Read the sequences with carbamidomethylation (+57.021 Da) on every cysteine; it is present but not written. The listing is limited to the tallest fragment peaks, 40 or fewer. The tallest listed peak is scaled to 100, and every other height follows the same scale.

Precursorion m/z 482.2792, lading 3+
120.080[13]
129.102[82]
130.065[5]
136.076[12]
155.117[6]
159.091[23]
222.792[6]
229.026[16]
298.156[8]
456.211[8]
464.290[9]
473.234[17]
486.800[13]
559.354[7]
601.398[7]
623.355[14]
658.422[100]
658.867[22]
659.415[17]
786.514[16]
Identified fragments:
* 601.398 = y5
* 658.422 = y6
* 786.514 = y7
* 486.800 = y8++
* 623.355 = y11++
* 658.867 = y12++
* 473.234 = b5
* 456.211 = b5-NH3
* 159.091 = Imm-W
Leading candidate: KATGDWKGLRITV
Reliability: almost certain, 99%
Elemental formula: C65H109N19O18 | Theoretical neutral mass: 1443.8198 Da | Precursor mass error: -2.8 ppm | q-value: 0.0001 | Source protein: Large ribosomal subunit protein uL11 (RPL12, P30050) | Position in protein: 48-60

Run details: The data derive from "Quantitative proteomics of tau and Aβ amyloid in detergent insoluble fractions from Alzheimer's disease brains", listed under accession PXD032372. The sample derives from Homo sapiens. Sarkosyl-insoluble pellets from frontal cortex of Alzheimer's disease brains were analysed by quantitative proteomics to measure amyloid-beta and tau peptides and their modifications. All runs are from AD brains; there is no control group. The peptides come from proteins digested with Lys-N. Note that the data were acquired on Orbitrap Eclipse with HCD fragmentation.